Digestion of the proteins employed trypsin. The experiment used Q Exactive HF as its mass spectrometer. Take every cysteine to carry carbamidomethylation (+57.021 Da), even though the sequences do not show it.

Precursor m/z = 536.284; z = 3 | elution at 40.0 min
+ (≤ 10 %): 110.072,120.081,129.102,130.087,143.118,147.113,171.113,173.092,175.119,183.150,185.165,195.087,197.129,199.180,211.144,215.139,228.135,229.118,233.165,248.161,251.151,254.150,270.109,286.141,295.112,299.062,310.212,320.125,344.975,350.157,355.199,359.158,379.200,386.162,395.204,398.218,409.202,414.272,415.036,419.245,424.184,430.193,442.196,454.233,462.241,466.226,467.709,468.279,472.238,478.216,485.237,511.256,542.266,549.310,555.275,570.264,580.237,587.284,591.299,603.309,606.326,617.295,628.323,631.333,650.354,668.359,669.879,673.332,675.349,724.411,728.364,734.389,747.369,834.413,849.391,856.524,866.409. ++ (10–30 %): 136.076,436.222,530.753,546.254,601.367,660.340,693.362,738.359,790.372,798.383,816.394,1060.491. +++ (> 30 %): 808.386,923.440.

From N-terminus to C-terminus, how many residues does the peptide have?
The peptide is 16 residues long.

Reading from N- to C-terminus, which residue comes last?
Lysine, K.

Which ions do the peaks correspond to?
y1+ +K at 147.11; y2+ +T at 248.16; y3+ +M at 379.20; y4+ +G at 436.22; y5+ +I at 549.31; y6+ +G at 606.33; y7+ +S at 693.36; y8+ +D at 808.39; b4+ at 359.16; b5+ +L at 472.24; y1-H2O+ at 129.10; y1-NH3+ at 130.09; y7-H2O+ at 675.35; y8-H2O+ at 790.37; b5-H2O+ at 454.23; b6-H2O+ at 555.28; b7-H2O+ at 668.36; a2+ at 173.09; int(GIG) at 228.14

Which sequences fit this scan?
AEGTLTLIDSGIGMTK (99%)

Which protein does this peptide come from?
Histidine kinase/HSP90-like ATPase domain-containing protein (PPAR00522_LOCUS4329, A0A7S0YC02, Polytomella parva), residues 72 to 87 (shared; other genes: 1).

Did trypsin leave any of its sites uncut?
None.

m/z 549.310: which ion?
m/z 549.310, ion y5+, the last 5 residues (IGMTK), charge 1+.